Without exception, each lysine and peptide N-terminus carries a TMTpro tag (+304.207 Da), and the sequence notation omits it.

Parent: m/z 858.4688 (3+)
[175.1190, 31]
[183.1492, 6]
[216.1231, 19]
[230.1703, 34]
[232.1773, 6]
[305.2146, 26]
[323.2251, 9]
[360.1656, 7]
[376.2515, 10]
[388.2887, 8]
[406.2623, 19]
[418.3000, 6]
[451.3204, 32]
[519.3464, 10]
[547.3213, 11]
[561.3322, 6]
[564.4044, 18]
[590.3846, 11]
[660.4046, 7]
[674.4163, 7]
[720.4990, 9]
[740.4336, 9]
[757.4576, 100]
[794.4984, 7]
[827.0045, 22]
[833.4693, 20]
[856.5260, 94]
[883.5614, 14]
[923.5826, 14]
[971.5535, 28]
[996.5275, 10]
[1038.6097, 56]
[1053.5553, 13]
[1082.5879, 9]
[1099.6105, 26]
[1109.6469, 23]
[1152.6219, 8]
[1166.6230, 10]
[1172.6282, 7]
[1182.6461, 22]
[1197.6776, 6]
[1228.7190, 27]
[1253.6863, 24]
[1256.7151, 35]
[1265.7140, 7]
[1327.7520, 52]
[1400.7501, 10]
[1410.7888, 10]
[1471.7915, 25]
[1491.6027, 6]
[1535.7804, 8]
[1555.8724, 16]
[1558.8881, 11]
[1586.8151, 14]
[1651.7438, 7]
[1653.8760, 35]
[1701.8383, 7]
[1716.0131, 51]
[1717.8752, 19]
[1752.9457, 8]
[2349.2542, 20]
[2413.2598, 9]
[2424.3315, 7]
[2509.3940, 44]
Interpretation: AKDDAFAM[Oxidation]QDVPLSSVVR [99%]
Modifications: oxidation on M8
Calculated mass: 2572.3816 Da
Precursor error: +1.1 ppm
Explained intensity: 60%
Cleavages seen: 13 of 17
Species: Mus musculus
Precursor neutral mass: 2572.385 Da
Labelled peaks: 757.4576: y7; 856.5260: y8; 1038.6097: b4; 1327.7520: b7; 1256.7151: b6; 1653.8760: b10-CH4SO; 175.1190: y1; 971.5535: y9; 1228.7190: a6; 305.2146: intact tag; 1099.6105: y10; 1471.7915: y14-CH4SO; 1253.6863: y12-CH4SO; 1109.6469: b5; 1182.6461: y11-CH4SO; 1717.8752: b10; 923.5826: b3; 1586.8151: y15-CH4SO; 547.3213: y5; 1400.7501: y13-CH4SO; 1410.7888: b8-CH4SO; 376.2515: b1; 1082.5879: y10-NH3; 740.4336: y7-NH3; 1535.7804: y14; 1752.9457: b11-CH4SO; 660.4046: y6; 1701.8383: y16-CH4SO

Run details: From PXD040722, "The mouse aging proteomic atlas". Sample organism: Mus musculus. The sample: strain: C57BL/6J; genotype: wild type; mixed in run: ages 6, 15, 24 and 30 months. Protease for the digest: trypsin. Run on Orbitrap Fusion Lumos.